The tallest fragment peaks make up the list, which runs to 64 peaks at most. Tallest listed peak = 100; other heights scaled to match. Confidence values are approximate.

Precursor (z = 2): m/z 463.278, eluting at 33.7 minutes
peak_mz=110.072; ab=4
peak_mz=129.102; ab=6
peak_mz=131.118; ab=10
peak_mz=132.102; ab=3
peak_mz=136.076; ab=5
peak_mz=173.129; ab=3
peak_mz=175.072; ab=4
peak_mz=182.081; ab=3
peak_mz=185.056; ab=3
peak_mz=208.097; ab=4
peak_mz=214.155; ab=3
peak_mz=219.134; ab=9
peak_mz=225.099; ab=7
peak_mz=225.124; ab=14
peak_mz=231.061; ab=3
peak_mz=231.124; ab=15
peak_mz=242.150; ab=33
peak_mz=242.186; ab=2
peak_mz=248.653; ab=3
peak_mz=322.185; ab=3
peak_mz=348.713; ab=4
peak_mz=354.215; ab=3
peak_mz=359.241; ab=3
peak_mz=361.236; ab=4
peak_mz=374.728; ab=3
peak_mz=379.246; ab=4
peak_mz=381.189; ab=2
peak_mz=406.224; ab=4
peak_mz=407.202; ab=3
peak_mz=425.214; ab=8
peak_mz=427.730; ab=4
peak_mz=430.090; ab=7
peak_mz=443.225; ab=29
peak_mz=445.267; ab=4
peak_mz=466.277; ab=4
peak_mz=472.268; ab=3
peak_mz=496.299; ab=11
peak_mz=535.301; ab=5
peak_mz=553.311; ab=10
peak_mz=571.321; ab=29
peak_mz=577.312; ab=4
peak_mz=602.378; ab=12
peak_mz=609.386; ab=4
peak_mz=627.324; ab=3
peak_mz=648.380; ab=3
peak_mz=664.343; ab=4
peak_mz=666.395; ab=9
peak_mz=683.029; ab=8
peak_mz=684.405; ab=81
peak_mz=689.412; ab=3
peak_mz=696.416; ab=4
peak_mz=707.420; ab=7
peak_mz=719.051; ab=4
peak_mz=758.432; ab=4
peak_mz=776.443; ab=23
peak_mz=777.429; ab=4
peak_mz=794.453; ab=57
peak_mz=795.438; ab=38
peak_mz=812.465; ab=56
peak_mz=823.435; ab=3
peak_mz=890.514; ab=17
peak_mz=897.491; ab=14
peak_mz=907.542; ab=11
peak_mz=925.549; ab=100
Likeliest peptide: IQIKHSSL [confident]
Mods: none
Formula: C41H72N12O12
Monoisotopic mass: 924.5393 Da
Share of listed intensity explained: 74%
Bond coverage: 6 of 7
What each peak is:
- 925.549: p
- 684.405: y6
- 794.453: b7
- 812.465: y7
- 795.438: y7-17
- 242.150: b2
- 571.321: y5
- 443.225: y4
- 776.443: b7-18
- 225.124: b2-17
- 602.378: b5-18
- 553.311: y5-18
- 666.395: y6-18
- 219.134: y2
- 425.214: y4-18
- 707.420: b6
- 225.099: internal HS
- 466.277: internal IKHS
- 379.246: internal IKH
- 110.072: imm(H)
- 175.072: internal SS
- 777.429: b7-17
- 689.412: b6-18
- 354.215: b6^2+
- 214.155: a2
- 132.102: y1
- 242.186: internal IK

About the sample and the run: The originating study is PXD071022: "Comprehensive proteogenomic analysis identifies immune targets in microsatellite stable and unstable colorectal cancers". The biological source of the sample is Homo sapiens. Recorded for this sample: material: primary tumor tissue (colon); clinical group: colorectal adenocarcinoma; extract: HLA class I peptides (W6/32 immunoprecipitation). No digest: the peptides were measured without adding a protease. Instrument for these spectra: Orbitrap Ascend.